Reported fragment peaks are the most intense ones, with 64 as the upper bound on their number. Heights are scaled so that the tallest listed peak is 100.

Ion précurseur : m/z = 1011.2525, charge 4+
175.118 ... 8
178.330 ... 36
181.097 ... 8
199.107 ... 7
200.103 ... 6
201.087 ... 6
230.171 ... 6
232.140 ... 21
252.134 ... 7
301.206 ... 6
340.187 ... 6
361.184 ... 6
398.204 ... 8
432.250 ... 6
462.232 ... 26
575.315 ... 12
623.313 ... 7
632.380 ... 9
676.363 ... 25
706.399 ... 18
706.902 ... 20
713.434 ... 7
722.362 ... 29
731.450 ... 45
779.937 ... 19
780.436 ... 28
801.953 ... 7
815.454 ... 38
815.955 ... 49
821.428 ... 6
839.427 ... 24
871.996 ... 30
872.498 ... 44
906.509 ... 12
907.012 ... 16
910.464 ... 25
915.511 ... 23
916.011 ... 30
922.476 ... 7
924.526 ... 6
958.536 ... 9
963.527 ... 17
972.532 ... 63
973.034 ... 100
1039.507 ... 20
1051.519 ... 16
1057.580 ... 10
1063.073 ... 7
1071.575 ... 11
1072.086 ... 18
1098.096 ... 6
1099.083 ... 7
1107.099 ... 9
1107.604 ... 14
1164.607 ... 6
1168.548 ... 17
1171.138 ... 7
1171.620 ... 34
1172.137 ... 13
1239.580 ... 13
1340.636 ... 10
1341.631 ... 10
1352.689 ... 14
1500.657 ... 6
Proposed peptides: no peptide assigned
Several fragments fit a peptide of similar m/z: [+229.1629]-AMASINERPVIFALSNPTAQAEC[+57.0215]TAEEAYTLTEGR (4+, m/z 1011.00): y1 175.118 | y2 232.140 | y3 361.184 | b2 432.250 | y4 462.232 | y5 575.315 | y6 676.363 | y7 839.427 | y8 910.464 | y9 1039.507 | y10 1168.548 | y11 1239.580 | y12 1340.636 | y13 1500.657

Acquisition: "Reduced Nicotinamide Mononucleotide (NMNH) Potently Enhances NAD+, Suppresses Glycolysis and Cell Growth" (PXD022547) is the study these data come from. The sample material stems from Homo sapiens. Conditions of this sample: material: cultured cells. The proteins had been digested by trypsin. Measured on Orbitrap Fusion Lumos (HCD).